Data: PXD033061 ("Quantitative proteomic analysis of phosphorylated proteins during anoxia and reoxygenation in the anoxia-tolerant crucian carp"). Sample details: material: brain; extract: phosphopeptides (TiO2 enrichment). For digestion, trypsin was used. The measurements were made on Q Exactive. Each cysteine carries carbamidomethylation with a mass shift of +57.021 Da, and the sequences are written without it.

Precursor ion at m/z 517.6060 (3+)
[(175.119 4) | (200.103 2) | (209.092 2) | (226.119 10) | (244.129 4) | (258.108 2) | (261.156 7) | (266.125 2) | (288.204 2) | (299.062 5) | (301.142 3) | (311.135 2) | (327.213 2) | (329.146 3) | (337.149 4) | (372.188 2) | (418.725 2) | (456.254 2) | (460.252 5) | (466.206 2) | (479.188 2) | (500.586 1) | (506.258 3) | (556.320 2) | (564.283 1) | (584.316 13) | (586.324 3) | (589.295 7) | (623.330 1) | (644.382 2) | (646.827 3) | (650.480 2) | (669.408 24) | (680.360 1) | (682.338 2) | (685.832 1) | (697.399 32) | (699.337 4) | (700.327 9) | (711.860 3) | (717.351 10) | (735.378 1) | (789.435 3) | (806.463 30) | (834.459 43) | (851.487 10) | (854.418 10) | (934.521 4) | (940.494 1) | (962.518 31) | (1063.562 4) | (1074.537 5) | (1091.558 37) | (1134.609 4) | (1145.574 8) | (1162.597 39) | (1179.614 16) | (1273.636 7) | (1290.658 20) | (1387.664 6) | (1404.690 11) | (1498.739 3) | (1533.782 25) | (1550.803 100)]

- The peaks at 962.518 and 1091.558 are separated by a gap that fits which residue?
  gap=129.040; residue=glutamate (E); residue mass=129.043

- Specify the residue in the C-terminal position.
  K (lysine).

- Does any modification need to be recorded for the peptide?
  No, none.

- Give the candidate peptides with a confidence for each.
  GLREQLHQEAQNK
ID confidence: confident, 99%
Not ruled out: none found

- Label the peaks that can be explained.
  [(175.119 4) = ? | (200.103 2) = internal-AQ | (209.092 2) = ? | (226.119 10) = ? | (244.129 4) = y(2)-NH3 | (258.108 2) = internal-EQ | (261.156 7) = y(2) | (266.125 2) = internal-HQ | (288.204 2) = ? | (299.062 5) = ? | (301.142 3) = ? | (311.135 2) = internal-QEA-H2O | (327.213 2) = b(3) | (329.146 3) = internal-QEA | (337.149 4) = ? | (372.188 2) = y(3)-NH3 | (418.725 2) = ? | (456.254 2) = b(4) | (460.252 5) = y(4) | (466.206 2) = internal-HQEA | (479.188 2) = ? | (500.586 1) = ? | (506.258 3) = ? | (556.320 2) = a(5) | (564.283 1) = ? | (584.316 13) = b(5) | (586.324 3) = ? | (589.295 7) = y(5) | (623.330 1) = ? | (644.382 2) = ? | (646.827 3) = ? | (650.480 2) = ? | (669.408 24) = a(6) | (680.360 1) = ? | (682.338 2) = y(11)-NH3^2 | (685.832 1) = ? | (697.399 32) = b(6) | (699.337 4) = y(6)-H2O | (700.327 9) = y(6)-NH3 | (711.860 3) = ? | (717.351 10) = y(6) | (735.378 1) = ? | (789.435 3) = ? | (806.463 30) = a(7) | (834.459 43) = b(7) | (851.487 10) = ? | (854.418 10) = y(7) | (934.521 4) = a(8) | (940.494 1) = ? | (962.518 31) = b(8) | (1063.562 4) = a(9) | (1074.537 5) = b(9)-NH3 | (1091.558 37) = b(9) | (1134.609 4) = a(10) | (1145.574 8) = b(10)-NH3 | (1162.597 39) = b(10) | (1179.614 16) = ? | (1273.636 7) = b(11)-NH3 | (1290.658 20) = b(11) | (1387.664 6) = b(12)-NH3 | (1404.690 11) = b(12) | (1498.739 3) = ? | (1533.782 25) = ? | (1550.803 100) = precursor]